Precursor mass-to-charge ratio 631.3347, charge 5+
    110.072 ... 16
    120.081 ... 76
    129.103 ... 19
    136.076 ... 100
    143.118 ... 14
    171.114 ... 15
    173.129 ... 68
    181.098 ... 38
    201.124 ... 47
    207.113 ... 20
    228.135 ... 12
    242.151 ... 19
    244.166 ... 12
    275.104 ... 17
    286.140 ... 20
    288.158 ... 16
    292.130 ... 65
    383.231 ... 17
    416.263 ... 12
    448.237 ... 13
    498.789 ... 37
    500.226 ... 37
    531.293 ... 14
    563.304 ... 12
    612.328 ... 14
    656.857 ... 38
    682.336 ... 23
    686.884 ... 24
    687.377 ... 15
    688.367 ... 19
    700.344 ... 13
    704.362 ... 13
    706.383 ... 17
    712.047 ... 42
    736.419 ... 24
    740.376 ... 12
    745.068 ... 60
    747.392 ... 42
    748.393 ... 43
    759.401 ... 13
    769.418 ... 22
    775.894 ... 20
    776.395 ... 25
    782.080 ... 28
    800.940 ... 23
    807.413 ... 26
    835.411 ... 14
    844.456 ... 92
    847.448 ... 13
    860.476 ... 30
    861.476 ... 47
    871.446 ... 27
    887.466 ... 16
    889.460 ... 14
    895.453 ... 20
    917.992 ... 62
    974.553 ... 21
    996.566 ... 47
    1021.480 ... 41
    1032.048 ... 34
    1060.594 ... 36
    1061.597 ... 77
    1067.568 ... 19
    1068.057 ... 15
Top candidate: HSQFISFPIRVDGEQVNTTPALWREPK [good, 90%]
Matched intensity: 23% | Backbone bonds with an ion: 9 of 26 | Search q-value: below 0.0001 | Precursor neutral mass: 3151.637 Da | Order not shown by the fragments: H1-F4, P8-V11, D12-E14, V16-T19, P20-E25, P26-K27
Peak labels:
110.072  imm H
120.081  imm F
129.103  y1-H2O
244.166  y2
383.231  int. TPAL
498.789  y8++
500.226  b4
656.857  b11++
682.336  b6-H2O
700.344  b6
706.383  y12++
769.418  y20+++
807.413  b14++
847.448  y22+++
871.446  b15++
996.566  y8
Further peaks fit a co-eluting peptide: YQVADLFSEVTKQKQEVDIQR, 4+, precursor 631.84. Ions: b2 292.130, y3 416.263, y4 531.293, y6 759.401, y7 887.466

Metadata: Species listed for the study: Nitratidesulfovibrio vulgaris str. Hildenborough and Methanococcus maripaludis S2. Digested with trypsin. The peptide ions were fragmented by HCD; the mass spectrometer was Orbitrap Exploris 480.